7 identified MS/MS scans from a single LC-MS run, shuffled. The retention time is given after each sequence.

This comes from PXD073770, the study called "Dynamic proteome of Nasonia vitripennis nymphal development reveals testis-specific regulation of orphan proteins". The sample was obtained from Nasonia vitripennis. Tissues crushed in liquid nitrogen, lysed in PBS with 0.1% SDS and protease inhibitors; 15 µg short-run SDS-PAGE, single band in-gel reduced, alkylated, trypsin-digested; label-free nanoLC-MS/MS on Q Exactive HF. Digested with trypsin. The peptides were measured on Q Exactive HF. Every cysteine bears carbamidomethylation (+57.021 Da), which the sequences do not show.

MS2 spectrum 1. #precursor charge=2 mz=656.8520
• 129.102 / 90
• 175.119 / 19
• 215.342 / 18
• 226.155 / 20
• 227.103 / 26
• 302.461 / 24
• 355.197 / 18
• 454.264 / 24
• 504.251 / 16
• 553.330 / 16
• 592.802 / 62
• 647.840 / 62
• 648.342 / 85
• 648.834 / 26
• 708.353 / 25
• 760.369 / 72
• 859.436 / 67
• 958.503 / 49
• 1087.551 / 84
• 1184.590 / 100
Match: KPEVVQQSQNR
Posterior probability: 0.99
Runners-up: nothing close
Peak annotations:
ion	m/z
y1	175.12
b2	226.16
internal PE	227.10
b3	355.20
b4	454.26
y4	504.25
b5	553.33
y10^2+	592.80
precursor-H2O^2+	647.84
precursor-NH3^2+	648.34
y6	760.37
y7	859.44
y8	958.50
y9	1087.55
y10	1184.59
Retention time: 9.5 min

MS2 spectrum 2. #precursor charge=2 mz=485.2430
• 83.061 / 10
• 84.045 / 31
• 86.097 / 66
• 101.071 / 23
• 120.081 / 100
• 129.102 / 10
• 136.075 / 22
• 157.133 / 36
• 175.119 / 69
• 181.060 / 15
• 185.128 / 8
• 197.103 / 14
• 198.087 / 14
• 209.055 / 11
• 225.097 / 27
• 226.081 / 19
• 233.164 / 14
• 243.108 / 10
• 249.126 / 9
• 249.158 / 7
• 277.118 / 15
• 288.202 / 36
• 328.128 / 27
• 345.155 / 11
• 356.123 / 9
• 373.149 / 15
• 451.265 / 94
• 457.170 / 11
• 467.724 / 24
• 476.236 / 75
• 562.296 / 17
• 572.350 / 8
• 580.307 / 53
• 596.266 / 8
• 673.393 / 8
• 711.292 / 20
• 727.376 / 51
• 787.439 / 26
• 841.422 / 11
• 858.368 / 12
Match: QNFEYIR
Posterior probability: 0.99
Runners-up: nothing close
Peak annotations:
ion	m/z
Imm-E-H2O	84.05
Imm-L/I	86.10
a1	101.07
Imm-F	120.08
Imm-Y	136.08
y1	175.12
b2-H2O	225.10
b2-NH3	226.08
b2	243.11
internal FE	277.12
y2	288.20
b3-NH3	373.15
y3	451.27
precursor-H2O^2+	476.24
y4-H2O	562.30
y4	580.31
y5	727.38
y6	841.42
Retention time: 39.9 min

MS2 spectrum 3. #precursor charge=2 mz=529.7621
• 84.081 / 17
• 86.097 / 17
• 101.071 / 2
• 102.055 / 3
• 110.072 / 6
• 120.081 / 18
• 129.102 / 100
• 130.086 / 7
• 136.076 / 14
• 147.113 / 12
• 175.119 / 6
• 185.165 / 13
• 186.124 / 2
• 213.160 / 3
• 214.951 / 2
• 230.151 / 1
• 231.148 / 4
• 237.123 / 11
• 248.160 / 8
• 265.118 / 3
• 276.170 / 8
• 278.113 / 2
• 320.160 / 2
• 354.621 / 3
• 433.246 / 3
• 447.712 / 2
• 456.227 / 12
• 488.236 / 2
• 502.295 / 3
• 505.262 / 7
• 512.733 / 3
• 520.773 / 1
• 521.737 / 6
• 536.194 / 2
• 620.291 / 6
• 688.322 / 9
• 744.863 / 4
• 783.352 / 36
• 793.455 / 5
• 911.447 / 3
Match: FKYDQETK
Posterior probability: 0.99
Runners-up: nothing close
Peak annotations:
ion	m/z
Imm-K-NH3	84.08
Imm-Q	101.07
Imm-E	102.06
Imm-F	120.08
y1-H2O	129.10
y1-NH3	130.09
Imm-Y	136.08
y1	147.11
y2-H2O	230.15
y2	248.16
b2	276.17
y7^2+	456.23
y4-NH3	488.24
y4	505.26
internal YDQE	536.19
y5	620.29
y6	783.35
y7	911.45
Retention time: 16.2 min

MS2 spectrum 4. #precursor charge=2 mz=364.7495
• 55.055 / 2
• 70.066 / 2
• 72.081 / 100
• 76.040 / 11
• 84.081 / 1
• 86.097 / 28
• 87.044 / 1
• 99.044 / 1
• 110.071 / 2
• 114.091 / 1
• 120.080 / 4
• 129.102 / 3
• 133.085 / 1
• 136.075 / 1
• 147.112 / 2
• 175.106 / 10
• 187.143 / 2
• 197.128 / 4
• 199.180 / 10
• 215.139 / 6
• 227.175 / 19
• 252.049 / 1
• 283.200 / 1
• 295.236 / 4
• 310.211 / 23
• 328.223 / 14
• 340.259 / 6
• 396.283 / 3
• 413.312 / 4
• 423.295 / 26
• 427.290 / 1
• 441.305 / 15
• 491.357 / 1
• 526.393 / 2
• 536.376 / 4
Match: LLLTLVG
Posterior probability: 0.98
Runners-up: nothing close
Peak annotations:
ion	m/z
Imm-V	72.08
y1	76.04
Imm-L/I	86.10
y2	175.11
internal LT-CO	187.14
internal LT-H2O	197.13
a2	199.18
internal LT	215.14
b2	227.18
internal LLT-H2O	310.21
internal LLT	328.22
b3	340.26
a4	413.31
b4-H2O	423.30
internal LTLV	427.29
b4	441.31
b5-H2O	536.38
Retention time: 85.8 min

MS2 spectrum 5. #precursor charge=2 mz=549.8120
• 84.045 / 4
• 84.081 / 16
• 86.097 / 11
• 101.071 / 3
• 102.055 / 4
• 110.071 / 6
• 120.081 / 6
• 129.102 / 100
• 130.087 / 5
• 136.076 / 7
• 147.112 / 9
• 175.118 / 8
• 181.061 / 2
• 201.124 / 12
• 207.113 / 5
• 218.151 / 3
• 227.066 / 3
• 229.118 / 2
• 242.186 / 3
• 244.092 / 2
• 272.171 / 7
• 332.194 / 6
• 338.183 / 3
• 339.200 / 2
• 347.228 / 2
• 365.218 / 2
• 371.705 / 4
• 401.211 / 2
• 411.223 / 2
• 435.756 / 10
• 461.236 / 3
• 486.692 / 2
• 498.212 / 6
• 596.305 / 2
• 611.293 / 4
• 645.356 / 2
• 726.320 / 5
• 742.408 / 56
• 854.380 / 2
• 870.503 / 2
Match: DLKPALENAK
Posterior probability: 0.99
Runners-up: nothing close
Peak annotations:
ion	m/z
Imm-E-H2O	84.05
Imm-K-NH3	84.08
Imm-L/I	86.10
Imm-E	102.06
y1-H2O	129.10
y1-NH3	130.09
y1	147.11
a2	201.12
y2	218.15
b2	229.12
y3	332.19
b3-H2O	339.20
y7^2+	371.71
internal PALE	411.22
y8^2+	435.76
y4	461.24
internal PALENA	596.31
y6	645.36
y7	742.41
y8	870.50
Probably mixed in: EDQDLCYR, charge 2, m/z 549.73; its peaks: y1 175.12, y2 338.18, y3 498.21, y4 611.29, y5 726.32, y6 854.38
Retention time: 26.3 min

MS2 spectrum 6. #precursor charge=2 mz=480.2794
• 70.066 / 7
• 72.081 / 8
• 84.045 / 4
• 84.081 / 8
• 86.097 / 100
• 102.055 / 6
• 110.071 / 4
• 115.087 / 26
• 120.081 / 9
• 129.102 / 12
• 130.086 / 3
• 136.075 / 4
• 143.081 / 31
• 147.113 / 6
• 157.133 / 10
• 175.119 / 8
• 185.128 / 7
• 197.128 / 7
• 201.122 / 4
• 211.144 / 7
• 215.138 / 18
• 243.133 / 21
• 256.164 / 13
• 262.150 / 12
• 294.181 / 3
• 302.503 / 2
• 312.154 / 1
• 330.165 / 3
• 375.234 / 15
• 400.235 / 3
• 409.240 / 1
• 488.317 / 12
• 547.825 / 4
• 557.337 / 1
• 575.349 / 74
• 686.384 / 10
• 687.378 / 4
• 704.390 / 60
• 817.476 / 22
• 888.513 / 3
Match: AALESLLSR
Posterior probability: 0.99
Runners-up: nothing close
Peak annotations:
ion	m/z
Imm-E-H2O	84.05
Imm-L/I	86.10
Imm-E	102.06
a2	115.09
b2	143.08
internal AL-CO	157.13
y1	175.12
internal AL	185.13
internal SL	201.12
internal LE-CO	215.14
internal LE	243.13
b3	256.16
y2	262.15
internal LES-H2O	312.15
internal LES	330.17
y3	375.23
y7-H2O^2+	400.24
y7^2+	409.24
y4	488.32
y5-H2O	557.34
y5	575.35
y6-H2O	686.38
y6	704.39
y7	817.48
y8	888.51
Retention time: 59.3 min

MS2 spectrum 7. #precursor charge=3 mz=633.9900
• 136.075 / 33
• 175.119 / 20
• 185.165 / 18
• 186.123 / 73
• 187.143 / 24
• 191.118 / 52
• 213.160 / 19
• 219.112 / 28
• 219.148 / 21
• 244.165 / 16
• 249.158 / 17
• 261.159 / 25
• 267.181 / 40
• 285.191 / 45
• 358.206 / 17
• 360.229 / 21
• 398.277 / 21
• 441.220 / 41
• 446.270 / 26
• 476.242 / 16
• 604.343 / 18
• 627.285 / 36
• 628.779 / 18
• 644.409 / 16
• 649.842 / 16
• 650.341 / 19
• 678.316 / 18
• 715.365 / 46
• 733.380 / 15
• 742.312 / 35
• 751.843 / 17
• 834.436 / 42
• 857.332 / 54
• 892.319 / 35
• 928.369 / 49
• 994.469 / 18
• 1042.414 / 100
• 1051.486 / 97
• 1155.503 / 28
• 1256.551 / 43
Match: GKVLFVTINADDADHER
Posterior probability: 0.99
Runners-up: nothing close
Peak annotations:
ion	m/z
y1	175.12
internal VL-CO	185.17
b2	186.12
internal VL	213.16
internal LF	261.16
b3-H2O	267.18
b3	285.19
internal VLF	360.23
b4	398.28
y3	441.22
y5	627.29
y11^2+	628.78
b6	644.41
y12^2+	678.32
y6	742.31
y13^2+	751.84
y7	857.33
y8	928.37
y9	1042.41
y10	1155.50
y11	1256.55
Retention time: 48.2 min